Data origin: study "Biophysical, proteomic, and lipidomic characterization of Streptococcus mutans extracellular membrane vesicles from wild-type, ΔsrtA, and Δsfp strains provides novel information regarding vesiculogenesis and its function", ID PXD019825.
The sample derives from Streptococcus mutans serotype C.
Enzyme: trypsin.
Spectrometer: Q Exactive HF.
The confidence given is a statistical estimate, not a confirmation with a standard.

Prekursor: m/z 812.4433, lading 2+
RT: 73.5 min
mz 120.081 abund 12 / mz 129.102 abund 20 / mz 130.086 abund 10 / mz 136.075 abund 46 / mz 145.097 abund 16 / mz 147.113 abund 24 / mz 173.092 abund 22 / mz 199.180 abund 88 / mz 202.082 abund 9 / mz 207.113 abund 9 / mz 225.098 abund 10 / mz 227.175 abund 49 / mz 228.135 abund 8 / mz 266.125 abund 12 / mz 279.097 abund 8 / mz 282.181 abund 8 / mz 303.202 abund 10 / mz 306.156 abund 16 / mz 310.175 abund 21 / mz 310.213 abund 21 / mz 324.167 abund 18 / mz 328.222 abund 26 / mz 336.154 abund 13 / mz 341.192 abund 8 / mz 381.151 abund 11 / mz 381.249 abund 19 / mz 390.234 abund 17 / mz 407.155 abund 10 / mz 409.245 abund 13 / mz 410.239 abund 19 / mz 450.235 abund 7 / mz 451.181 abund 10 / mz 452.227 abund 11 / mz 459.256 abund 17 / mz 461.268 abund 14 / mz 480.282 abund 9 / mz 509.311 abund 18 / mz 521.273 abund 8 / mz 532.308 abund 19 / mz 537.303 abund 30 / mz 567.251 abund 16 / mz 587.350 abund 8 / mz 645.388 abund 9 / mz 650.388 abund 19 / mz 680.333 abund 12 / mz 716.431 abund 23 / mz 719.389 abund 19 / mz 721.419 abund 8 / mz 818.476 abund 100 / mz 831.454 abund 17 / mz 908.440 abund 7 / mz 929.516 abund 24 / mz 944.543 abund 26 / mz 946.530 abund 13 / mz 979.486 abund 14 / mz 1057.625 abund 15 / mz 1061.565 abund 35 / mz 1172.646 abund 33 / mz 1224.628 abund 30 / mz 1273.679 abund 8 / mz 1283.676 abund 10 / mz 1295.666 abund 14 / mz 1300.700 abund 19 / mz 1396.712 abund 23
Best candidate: VSHQDILDAIAASGVK [0.90]
PTMs: none | Formula: C70H118N20O24 | Monoisotopic mass: 1622.8628 Da | Explained intensity: 32% | Backbone bonds with an ion: 13 of 15 | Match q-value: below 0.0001 | Source protein: Phenylalanine--tRNA ligase beta subunit (pheT, Q8CWX2) | Residues: 725-740 | Neutral mass: 1622.872 Da | Order not shown by the fragments: V1-S2, G14-V15
Peak identities: 129.102 [y1-H2O+]; 130.086 [y1-NH3+]; 147.113 [y1+]; 303.202 [y3+]; 306.156 [b3-H2O+]; 324.167 [b3+]; 381.151 [int(HQD)]; 390.234 [y4+]; 452.227 [b4+]; 461.268 [y5+]; 532.308 [y6+]; 567.251 [b5+]; 645.388 [y7+]; 680.333 [b6+]; 716.431 [y8+]; 719.389 [y14++]; 831.454 [y9+]; 908.440 [b8+]; 944.543 [y10+]; 979.486 [b9+]; 1057.625 [y11+]; 1172.646 [y12+]; 1283.676 [y13-NH3+]; 1300.700 [y13+]
Probably co-isolated: LITAYDQPALGAVYK [z=2] - 227.175 [b2+]; 310.175 [y2+]; 328.222 [b3+]; 409.245 [y3+]; 480.282 [y4+]; 537.303 [y5+]; 650.388 [y6+]; 721.419 [y7+]; 818.476 [y8+]; 946.530 [y9+]; 1061.565 [y10+]; 1224.628 [y11+]; 1295.666 [y12+]; 1396.712 [y13+]